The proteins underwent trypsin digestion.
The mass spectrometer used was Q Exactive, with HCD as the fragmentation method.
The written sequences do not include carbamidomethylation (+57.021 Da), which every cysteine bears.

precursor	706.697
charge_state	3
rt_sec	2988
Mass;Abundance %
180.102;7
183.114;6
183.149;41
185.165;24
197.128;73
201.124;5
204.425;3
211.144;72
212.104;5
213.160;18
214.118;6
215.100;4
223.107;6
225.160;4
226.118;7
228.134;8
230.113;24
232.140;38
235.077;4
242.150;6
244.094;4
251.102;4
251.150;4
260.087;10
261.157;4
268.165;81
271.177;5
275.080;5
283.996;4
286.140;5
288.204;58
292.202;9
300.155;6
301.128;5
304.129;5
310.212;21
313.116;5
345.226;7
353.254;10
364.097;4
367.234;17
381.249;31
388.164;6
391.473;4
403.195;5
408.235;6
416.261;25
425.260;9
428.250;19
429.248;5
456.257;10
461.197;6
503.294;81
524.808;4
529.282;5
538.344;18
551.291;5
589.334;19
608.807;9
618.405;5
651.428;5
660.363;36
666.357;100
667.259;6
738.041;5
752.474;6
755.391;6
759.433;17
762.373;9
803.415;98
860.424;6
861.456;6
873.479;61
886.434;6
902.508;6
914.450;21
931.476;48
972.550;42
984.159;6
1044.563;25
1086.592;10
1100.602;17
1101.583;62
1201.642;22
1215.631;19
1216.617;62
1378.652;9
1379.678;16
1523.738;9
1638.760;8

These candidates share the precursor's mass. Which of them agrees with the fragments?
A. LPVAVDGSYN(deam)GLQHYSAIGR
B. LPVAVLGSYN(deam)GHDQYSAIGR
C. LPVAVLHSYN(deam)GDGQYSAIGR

Choice A (LPVAVDGSYN(deam)GLQHYSAIGR). For the b and y ions, the match counts are 19 for A, 9 for B and 9 for C.

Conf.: firm
Explained peaks: 183.149 a2 | 197.128 internal-PV | 211.144 b2 | 215.100 internal-VD | 223.107 internal-SY-CO | 232.140 y2 | 242.150 internal-LQ | 251.102 internal-SY | 260.087 internal-DGS | 268.165 internal-PVA | 286.140 internal-AVD | 292.202 b3-H2O | 301.128 internal-HY | 310.212 b3 | 345.226 y3 | 353.254 a4 | 367.234 internal-PVAV | 381.249 b4 | 388.164 internal-HYS | 416.261 y4 | 503.294 y5 | 551.291 y10(2+) | 608.807 y11(2+) | 666.357 y6 | 762.373 y14(2+) | 803.415 y7 | 914.450 y8-NH3 | 931.476 y8 | 1044.563 y9 | 1101.583 y10 | 1216.617 y11 | 1379.678 y12 | 1523.738 y14 | 1638.760 y15